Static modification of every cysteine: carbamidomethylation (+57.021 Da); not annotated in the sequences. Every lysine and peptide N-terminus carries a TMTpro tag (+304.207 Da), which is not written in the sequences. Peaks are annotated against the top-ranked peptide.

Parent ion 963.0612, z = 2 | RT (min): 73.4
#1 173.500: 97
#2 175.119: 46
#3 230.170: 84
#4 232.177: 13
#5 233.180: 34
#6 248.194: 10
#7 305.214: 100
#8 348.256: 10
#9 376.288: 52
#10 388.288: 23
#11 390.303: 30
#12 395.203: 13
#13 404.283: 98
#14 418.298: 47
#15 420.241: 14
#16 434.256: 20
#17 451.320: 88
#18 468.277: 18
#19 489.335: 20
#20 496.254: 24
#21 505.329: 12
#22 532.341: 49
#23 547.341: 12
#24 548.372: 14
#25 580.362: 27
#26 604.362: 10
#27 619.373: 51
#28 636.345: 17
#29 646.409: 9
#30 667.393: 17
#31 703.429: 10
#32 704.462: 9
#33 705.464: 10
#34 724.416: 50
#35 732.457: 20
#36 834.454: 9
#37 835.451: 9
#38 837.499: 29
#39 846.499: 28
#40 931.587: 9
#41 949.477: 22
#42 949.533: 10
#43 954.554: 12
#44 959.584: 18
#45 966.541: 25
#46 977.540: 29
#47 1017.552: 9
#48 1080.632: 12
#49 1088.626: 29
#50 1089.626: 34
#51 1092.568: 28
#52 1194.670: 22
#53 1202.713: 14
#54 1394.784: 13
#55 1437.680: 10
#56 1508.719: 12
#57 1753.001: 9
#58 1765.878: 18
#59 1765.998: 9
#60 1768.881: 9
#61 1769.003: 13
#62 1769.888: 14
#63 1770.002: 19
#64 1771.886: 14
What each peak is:
* 305.214 = whole tag
* 376.288 = a1
* 404.283 = b1
* 451.320 = y1
* 532.341 = b2
* 580.362 = y2
* 619.373 = b3
* 667.393 = y3
* 704.462 = a4
* 724.416 = y4
* 732.457 = b4
* 837.499 = y5
* 846.499 = b5
* 931.587 = a6
* 954.554 = precursor-NH3^2
* 959.584 = b6
* 966.541 = y6
* 1088.626 = b7
* 1089.626 = b7 13C
Best hit: VQSLNIEIGSEK
Confidence: 99%
PTMs: only the fixed ones | Elemental formula: C72[13C]14H147N17[15N]4O27 | Monoisotopic mass: 1924.1126 Da | Matched intensity: 45% | Bond coverage: 11 of 11 | Neutral mass: 1924.108 Da | Order taken from the database: none

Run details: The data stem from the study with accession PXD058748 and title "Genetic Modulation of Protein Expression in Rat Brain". Biological source: Rattus norvegicus. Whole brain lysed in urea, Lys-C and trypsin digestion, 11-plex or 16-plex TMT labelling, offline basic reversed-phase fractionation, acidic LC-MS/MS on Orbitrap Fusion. For digestion, trypsin was used. Instrument: Orbitrap Fusion, HCD.